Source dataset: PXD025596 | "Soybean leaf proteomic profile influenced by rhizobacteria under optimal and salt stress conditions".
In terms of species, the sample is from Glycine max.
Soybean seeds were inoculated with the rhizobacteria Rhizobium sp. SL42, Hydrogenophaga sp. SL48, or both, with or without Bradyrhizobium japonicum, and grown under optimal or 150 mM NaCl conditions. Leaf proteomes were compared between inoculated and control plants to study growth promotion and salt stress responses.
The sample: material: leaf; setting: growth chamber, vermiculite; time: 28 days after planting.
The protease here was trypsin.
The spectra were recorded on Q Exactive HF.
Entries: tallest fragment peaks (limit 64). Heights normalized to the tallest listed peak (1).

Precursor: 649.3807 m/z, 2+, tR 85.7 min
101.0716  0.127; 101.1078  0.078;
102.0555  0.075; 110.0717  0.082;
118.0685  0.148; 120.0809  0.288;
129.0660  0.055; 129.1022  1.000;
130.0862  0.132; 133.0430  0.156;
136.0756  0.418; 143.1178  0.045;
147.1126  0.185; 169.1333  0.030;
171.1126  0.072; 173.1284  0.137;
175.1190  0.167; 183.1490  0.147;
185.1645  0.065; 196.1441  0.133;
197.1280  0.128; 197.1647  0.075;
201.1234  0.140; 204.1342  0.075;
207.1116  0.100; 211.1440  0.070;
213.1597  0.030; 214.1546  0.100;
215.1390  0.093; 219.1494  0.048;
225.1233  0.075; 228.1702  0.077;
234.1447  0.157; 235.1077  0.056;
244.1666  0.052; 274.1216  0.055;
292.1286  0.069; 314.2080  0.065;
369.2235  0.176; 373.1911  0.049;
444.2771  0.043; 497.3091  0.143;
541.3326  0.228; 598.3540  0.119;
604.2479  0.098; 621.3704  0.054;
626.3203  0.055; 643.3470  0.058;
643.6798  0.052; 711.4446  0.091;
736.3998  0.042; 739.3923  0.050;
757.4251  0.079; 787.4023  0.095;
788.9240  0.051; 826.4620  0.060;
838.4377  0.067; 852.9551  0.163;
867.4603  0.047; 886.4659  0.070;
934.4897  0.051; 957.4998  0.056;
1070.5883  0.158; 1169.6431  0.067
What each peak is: 147.1126 -> y1, 234.1447 -> y2, 444.2771 -> y4, 541.3326 -> y5, 598.3540 -> y6, 711.4446 -> y7, 826.4620 -> y8, 957.4998 -> y9, 1070.5883 -> y10, 1169.6431 -> y11, 228.1702 -> b2, 757.4251 -> b7, 129.1022 -> y1-H2O, 130.0862 -> y1-NH3, 211.1440 -> b2-NH3, 934.4897 -> b9-NH3, 101.1078 -> a1
Assignment: KVLMDLGPPISK
How sure: firm, 99%
Runners-up: n/a
Molecular formula: C59H104N14O16S
Matched intensity: 37%
Cleavages seen: 10 of 11
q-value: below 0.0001
Precursor neutral mass: 1296.747 Da
Stretches of unproven order: P9-I10